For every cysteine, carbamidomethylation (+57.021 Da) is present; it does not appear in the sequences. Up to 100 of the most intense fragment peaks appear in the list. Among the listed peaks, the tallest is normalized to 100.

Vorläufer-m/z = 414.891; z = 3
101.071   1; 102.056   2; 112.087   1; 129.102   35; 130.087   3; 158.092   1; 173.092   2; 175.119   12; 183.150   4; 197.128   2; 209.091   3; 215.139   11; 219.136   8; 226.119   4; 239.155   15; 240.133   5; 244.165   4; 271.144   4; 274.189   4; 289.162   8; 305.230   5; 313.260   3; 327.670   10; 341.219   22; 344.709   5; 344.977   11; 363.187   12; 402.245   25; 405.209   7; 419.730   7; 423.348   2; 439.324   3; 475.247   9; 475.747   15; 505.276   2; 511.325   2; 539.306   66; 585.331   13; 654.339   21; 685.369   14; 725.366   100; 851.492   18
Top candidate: FKEIADHINR (confident)
Mods: none
Monoisotopic mass: 1241.6517 Da
Share of listed intensity explained: 59%
Cleavages seen: 7 of 9
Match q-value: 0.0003
Organism: Chlamydomonas reinhardtii
Residues whose order the peaks leave open: F1-E3
Annotation: [(102.056, "immonium E"), (112.087, "immonium R-NH3"), (158.092, "y1-NH3"), (175.119, "y1"), (289.162, "y2"), (327.670, "y5++"), (363.187, "y6++"), (402.245, "y3"), (405.209, "b3"), (419.730, "y7++"), (475.247, "y8-H2O++"), (475.747, "y8-NH3++"), (539.306, "y4"), (654.339, "y5"), (725.366, "y6")]

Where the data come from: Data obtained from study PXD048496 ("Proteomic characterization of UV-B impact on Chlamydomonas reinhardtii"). Sample origin: Chlamydomonas reinhardtii. Sample details: material: cells, membrane-enriched pellet; treatment: control (UV-B blocked); time: 16 h; medium: High Salt Medium. Enzymatic digestion was performed using trypsin. MS used: Q Exactive HF.